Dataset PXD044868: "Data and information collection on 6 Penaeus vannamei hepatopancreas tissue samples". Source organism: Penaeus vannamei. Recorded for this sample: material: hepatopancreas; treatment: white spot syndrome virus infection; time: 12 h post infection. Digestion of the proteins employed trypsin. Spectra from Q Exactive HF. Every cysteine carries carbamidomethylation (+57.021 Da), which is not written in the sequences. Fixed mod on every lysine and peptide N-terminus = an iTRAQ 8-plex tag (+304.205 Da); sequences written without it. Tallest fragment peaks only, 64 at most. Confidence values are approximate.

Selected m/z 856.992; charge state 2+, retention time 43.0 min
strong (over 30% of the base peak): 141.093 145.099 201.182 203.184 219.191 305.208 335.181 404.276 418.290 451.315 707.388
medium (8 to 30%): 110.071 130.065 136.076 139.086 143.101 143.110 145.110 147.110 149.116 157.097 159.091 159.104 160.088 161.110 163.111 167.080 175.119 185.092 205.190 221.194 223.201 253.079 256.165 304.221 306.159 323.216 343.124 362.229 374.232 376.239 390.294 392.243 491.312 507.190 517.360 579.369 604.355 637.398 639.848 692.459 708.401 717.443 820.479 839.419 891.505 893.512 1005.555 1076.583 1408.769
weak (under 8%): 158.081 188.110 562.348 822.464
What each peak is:
- y1, 451.32
- b4, 707.39
- imm W, 159.09
- b1, 392.24
- y2, 637.40
- b8, 1076.58
- b5, 820.48
- b6, 891.51
- b2, 491.31
- b7, 1005.56
- y5, 893.51
- y4, 822.46
Interpretation: SVTDIANAWK (confident)
Mods: only the fixed ones; Elemental formula: C63[13C]14H125N19[15N]2O22; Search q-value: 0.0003; Protein: Putative alpha-actinin, sarcomeric isoform X2 (C7M84_004825, A0A423TJG5); Species: Penaeus vannamei; Neutral mass: 1711.969 Da